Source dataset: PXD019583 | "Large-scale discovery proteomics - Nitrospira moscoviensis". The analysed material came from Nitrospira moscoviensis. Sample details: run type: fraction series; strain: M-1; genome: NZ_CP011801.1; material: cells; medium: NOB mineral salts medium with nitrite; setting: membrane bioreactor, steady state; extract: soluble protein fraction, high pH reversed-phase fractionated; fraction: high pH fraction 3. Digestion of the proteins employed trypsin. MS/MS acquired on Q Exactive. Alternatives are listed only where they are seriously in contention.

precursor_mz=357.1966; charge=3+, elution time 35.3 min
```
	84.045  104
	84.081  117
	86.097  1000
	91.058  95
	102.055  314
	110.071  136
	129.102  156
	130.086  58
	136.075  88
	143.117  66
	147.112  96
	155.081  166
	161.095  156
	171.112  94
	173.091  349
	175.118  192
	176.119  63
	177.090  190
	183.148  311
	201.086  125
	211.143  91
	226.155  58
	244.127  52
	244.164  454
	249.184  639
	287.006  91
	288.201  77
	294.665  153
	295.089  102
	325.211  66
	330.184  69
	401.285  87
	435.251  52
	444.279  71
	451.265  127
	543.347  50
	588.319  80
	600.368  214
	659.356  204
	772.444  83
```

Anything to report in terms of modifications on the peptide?
No, nothing to report.

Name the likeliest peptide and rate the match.
AEPLAHYLR
Assignment confidence: 0.99

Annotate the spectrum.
{"imm L/I": 86.097, "a2": 173.091, "imm E": 102.055, "PL-CO internal": 183.148, "y5": 659.356, "y1": 175.118, "y4++": 294.665, "imm H": 110.071, "y3": 451.265, "b2": 201.086, "imm E-H2O": 84.045, "PL internal": 211.143, "imm Y": 136.075, "y6": 772.444, "y4": 588.319, "y2": 288.201, "y5++": 330.184, "y7++": 435.251}

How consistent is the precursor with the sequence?
With a calculated m/z of 357.1978, the error comes to -3.4 ppm.

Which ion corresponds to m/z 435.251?
m/z: 435.251 | Ion: y7++ | Description: the last 7 residues (PLAHYLR), charge 2+

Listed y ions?
y1, y2, y3, y4, y5, y6 and y7.